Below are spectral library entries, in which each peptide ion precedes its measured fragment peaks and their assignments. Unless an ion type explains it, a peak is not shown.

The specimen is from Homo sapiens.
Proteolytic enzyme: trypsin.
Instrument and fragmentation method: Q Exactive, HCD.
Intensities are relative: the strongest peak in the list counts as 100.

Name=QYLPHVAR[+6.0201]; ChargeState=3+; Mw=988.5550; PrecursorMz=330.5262
101.072 | 6 = a1 / 110.072 | 71 = imm. H / 136.076 | 43 = imm. Y / 164.113 | 6 = y1-17 / 171.114 | 7 = internal VA /
181.140 | 30 = y1 / 207.125 | 10 = internal PH-28 / 209.141 | 6 = internal HV-28 / 235.120 | 25 = internal PH / 235.150 | 7 = y2-17 /
237.135 | 6 = internal HV / 244.656 | 73 = y4^2 / 252.177 | 33 = y2 / 274.120 | 15 = b2-18 / 293.182 | 100 = y5^2 /
311.163 | 7 = b5-18^2 / 324.523 | 32 = p-18^3 / 349.724 | 9 = y6^2 / 351.246 | 81 = y3 / 387.204 | 23 = b3-18 /
484.257 | 8 = b4-18 / 488.305 | 54 = y4 / 585.360 | 33 = y5
Probability correct: 99%

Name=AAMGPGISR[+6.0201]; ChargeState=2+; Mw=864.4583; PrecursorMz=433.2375
104.054 | 72 = imm. M / 115.087 | 30 = a2 / 127.087 | 11 = internal GP-28 / 143.082 | 24 = b2 / 155.082 | 7 = internal GP /
161.075 | 2 = internal MG-28 / 164.113 | 1 = y1-17 / 175.090 | 6 = internal AM-28 / 181.140 | 9 = y1 / 189.070 | 7 = internal MG /
203.086 | 2 = internal AM / 251.144 | 3 = y2-17 / 256.113 | 2 = b3-18 / 260.107 | 5 = internal AMG / 268.169 | 60 = y2 /
274.122 | 3 = b3 / 286.124 | 2 = internal MGP / 296.679 | 9 = y6^2 / 325.188 | 2 = internal GPGI / 331.143 | 3 = b4 /
381.255 | 5 = y3 / 438.278 | 17 = y4 / 518.304 | 3 = y5-17 / 535.331 | 54 = y5 / 574.339 | 4 = y6-18 /
575.322 | 5 = y6-17 / 592.352 | 100 = y6 / 723.393 | 49 = y7
Probability correct: 99%